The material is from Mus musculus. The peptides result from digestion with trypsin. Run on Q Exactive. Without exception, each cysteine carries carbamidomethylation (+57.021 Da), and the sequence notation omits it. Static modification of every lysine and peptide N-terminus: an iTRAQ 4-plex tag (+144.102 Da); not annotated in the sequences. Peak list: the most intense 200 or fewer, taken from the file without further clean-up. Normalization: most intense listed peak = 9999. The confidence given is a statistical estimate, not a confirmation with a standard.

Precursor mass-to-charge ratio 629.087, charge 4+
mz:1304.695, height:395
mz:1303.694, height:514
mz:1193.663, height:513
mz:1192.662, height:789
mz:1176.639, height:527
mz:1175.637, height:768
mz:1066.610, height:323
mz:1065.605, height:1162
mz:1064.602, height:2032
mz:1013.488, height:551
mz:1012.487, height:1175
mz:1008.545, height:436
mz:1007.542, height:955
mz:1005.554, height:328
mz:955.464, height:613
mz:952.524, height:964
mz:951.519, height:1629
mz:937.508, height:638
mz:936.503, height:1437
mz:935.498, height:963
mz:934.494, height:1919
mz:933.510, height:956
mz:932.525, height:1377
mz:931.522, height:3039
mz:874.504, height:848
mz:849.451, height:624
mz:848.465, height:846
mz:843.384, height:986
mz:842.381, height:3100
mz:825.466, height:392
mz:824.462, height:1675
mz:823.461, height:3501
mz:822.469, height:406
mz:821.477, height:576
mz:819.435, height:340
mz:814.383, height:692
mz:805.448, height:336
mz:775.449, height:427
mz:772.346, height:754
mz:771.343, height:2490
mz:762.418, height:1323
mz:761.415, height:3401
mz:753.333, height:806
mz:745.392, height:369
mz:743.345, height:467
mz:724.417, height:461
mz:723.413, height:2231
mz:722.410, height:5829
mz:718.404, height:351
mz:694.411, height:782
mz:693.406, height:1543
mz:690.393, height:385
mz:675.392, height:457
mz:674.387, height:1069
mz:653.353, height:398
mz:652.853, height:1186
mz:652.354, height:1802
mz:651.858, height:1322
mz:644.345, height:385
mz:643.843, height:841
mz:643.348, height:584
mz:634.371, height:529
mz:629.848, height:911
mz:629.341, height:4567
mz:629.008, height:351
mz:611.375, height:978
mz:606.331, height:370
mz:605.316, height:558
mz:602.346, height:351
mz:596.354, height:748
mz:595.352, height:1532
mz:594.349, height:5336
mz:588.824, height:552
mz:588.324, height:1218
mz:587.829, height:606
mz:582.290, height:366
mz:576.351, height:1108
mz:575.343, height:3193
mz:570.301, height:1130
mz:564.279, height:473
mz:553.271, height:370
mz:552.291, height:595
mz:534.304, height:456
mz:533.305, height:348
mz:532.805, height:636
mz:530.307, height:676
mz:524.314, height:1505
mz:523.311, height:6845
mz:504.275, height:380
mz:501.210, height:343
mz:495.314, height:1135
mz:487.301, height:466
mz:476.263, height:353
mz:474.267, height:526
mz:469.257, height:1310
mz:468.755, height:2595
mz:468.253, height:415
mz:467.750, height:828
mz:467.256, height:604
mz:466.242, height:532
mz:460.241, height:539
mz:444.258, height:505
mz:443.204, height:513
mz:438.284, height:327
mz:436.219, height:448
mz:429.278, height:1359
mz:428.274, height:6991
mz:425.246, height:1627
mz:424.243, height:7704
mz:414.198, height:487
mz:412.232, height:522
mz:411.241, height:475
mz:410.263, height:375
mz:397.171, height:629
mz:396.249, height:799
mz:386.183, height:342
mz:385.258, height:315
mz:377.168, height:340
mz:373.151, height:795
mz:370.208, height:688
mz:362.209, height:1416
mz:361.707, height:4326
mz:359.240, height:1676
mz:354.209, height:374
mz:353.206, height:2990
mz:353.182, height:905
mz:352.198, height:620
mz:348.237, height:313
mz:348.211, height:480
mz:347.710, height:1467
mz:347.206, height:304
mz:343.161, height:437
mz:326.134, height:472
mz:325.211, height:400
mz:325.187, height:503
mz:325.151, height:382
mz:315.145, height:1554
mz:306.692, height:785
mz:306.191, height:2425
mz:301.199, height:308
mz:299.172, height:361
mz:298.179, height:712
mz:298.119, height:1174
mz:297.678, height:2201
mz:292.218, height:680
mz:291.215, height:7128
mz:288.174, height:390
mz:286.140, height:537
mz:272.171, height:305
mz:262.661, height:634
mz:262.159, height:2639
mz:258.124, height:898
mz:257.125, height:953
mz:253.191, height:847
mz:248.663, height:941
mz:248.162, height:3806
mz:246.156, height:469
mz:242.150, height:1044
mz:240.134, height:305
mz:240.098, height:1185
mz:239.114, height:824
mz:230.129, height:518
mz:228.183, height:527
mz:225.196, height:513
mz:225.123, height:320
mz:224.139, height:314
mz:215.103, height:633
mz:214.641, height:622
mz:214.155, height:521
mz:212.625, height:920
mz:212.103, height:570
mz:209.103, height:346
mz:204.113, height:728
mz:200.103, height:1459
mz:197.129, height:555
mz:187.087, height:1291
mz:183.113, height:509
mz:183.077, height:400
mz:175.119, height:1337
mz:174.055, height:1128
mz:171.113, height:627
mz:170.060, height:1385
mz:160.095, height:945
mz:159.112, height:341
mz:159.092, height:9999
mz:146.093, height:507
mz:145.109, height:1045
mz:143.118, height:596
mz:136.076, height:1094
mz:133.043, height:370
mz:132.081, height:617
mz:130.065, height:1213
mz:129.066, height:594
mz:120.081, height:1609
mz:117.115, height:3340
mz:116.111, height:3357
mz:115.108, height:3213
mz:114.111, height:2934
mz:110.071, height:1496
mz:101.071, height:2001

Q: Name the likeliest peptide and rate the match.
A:
  AHAVAQVDAWQQLQTFFHK (confidence 99%)

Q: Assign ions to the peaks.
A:
101.071,imm(Q)
110.071,imm(H)
114.111,tag reporter
115.108,tag reporter
116.111,tag reporter
117.115,tag reporter
120.081,imm(F)
143.118,int AV-CO
145.109,intact tag
159.092,imm(W)
160.095,imm(W) 13C
171.113,int AV
200.103,int AQ
209.103,int HA
212.625,b(3)²⁺
214.155,int QL-CO
214.641,y(2)²⁺
215.103,int VD
230.129,int AW-CO
242.150,int QL
257.125,int QQ
258.124,int AW
262.159,b(4)²⁺
262.661,b(4)²⁺ 13C
286.140,int VDA
288.174,y(3)²⁺
291.215,y(1)
292.218,y(1) 13C
297.678,b(5)²⁺
298.179,b(5)²⁺ 13C
299.172,int VAQ
315.145,int WQ
325.211,a(2)
343.161,int QVD
353.206,b(2)
354.209,b(2) 13C
361.707,b(6)²⁺
362.209,b(6)²⁺ 13C
370.208,int QQL
373.151,int DAW
386.183,int AWQ
396.249,a(3)
410.263,y(2)-H2O
411.241,b(7)²⁺
412.232,y(5)²⁺
414.198,int AQVD
424.243,b(3)
425.246,b(3) 13C
428.274,y(2)
429.278,y(2) 13C
443.204,int WQQ
460.241,b(8)-NH3²⁺
467.256,y(6)-H2O²⁺
467.750,y(6)-NH3²⁺
468.253,y(6)-NH3²⁺ 13C
468.755,b(8)²⁺
469.257,b(8)²⁺ 13C
476.263,y(6)²⁺
495.314,a(4)
501.210,int DAWQ
504.275,b(9)²⁺
523.311,b(4)
524.314,b(4) 13C
532.805,y(7)²⁺
533.305,y(7)²⁺ 13C
575.343,y(3)
576.351,y(3) 13C
587.829,y(8)-H2O²⁺
588.324,y(8)-NH3²⁺
588.824,y(8)-NH3²⁺ 13C
594.349,b(5)
595.352,b(5) 13C
596.354,b(5) 13C2
651.858,y(9)-H2O²⁺
652.354,y(9)-NH3²⁺
652.853,y(9)-NH3²⁺ 13C
653.353,y(9)-NH3²⁺ 13C2
694.411,a(6)
722.410,b(6)
723.413,b(6) 13C
724.417,b(6) 13C2
745.392,y(10)-NH3²⁺
805.448,y(5)-H2O
821.477,b(7)
823.461,y(5)
824.462,y(5) 13C
825.466,y(5) 13C2
933.510,y(6)-H2O
934.494,y(6)-NH3
935.498,y(6)-NH3 13C
936.503,b(8)
937.508,b(8) 13C
951.519,y(6)
952.524,y(6) 13C
1007.542,b(9)
1008.545,b(9) 13C
1064.602,y(7)
1065.605,y(7) 13C
1066.610,y(7) 13C2
1175.637,y(8)-NH3
1176.639,y(8)-NH3 13C
1192.662,y(8)
1193.663,y(8) 13C
1303.694,y(9)-NH3
1304.695,y(9)-NH3 13C

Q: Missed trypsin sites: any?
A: Zero missed sites.

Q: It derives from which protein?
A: Acyl-coenzyme A thioesterase 2, mitochondrial (Acot2, Q9QYR9), residues 429 to 447.

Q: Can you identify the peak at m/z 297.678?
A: Identity of m/z 297.678: b(5)²⁺ - the first 5 residues (AHAVA), charge 2+.